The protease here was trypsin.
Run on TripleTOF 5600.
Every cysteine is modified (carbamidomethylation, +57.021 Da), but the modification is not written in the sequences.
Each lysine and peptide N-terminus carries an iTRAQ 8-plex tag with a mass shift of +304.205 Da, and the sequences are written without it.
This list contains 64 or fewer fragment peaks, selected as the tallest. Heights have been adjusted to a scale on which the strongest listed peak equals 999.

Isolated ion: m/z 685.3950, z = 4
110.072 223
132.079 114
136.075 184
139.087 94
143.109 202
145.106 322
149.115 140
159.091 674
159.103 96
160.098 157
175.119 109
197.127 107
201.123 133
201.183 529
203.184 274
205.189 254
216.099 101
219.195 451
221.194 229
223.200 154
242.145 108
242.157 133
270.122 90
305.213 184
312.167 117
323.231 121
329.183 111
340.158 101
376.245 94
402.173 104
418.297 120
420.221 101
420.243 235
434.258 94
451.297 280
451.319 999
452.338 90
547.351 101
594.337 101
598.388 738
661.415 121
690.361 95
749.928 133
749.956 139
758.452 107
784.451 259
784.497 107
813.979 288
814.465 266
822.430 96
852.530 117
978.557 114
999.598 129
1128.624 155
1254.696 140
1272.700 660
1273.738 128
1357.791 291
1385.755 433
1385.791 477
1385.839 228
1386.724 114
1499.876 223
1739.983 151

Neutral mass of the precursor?
2737.551 Da, calculated as (m/z − 1.00728) × 4.

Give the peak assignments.
159.091 W immonium, 305.213 intact tag, 329.183 int(QLS), 402.173 int(SQW), 420.243 b1+, 451.319 y1+, 598.388 y2+, 749.928 b8++, 784.451 y3+, 813.979 b9++, 852.530 b2+, 999.598 b3+, 1254.696 b6-H2O+, 1272.700 b6+, 1357.791 a7+, 1385.791 b7+, 1739.983 b10+

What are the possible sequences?
DKFESGILQLSQWFK, probability 99%

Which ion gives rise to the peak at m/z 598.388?
The ion observed at m/z 598.388 is y2+. It represents the last 2 residues (FK), charge 1+.

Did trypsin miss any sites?
1; cleavage was missed after K2.

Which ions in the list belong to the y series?
y1, y2 and y3.

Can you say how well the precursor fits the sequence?
A theoretical m/z of 685.3966 puts the error at -2.3 ppm.